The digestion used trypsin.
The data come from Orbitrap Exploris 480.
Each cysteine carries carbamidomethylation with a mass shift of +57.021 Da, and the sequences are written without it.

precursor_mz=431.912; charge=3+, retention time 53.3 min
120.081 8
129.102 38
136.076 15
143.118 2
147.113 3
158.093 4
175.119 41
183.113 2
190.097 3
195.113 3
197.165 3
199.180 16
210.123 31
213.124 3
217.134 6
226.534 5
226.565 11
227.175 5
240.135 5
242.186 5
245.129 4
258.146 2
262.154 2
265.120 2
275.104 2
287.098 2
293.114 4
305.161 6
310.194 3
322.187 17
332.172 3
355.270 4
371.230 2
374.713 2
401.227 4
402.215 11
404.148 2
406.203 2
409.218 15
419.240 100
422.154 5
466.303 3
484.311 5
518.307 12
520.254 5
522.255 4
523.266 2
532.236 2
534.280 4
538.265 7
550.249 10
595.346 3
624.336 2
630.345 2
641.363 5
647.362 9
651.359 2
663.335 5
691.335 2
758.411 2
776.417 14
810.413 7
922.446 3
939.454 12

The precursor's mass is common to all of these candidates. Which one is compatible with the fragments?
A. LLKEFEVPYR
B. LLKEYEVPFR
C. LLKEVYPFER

Choice B (LLKEYEVPFR). In terms of matched b and y ions, the counts are 9 for A, 12 for B and 7 for C.

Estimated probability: 99%
Peak assignments: 419.240 [y3]; 175.119 [y1]; 210.123 [y3 2+]; 322.187 [y2]; 199.180 [a2]; 136.076 [immonium Y]; 776.417 [b6]; 939.454 [y7]; 518.307 [y4]; 402.215 [y3-NH3]; 550.249 [int. KEYE]; 647.362 [parent 2+]; 120.081 [immonium F]; 810.413 [y6]; 305.161 [y2-NH3]; 217.134 [int. PF-CO]; 242.186 [int. LK]; 240.135 [int. KE-H2O]; 422.154 [int. EYE]; 227.175 [b2]; 484.311 [b4]; 245.129 [int. PF]; 158.093 [y1-NH3]; 534.280 [y8 2+]; 401.227 [y3-H2O]; 293.114 [int. EY]; 355.270 [b3]; 466.303 [b4-H2O]; 371.230 [int. LKE]; 758.411 [b6-H2O]; 258.146 [int. KE]; 275.104 [int. EY-H2O]; 630.345 [b5-NH3]; 265.120 [int. EY-CO]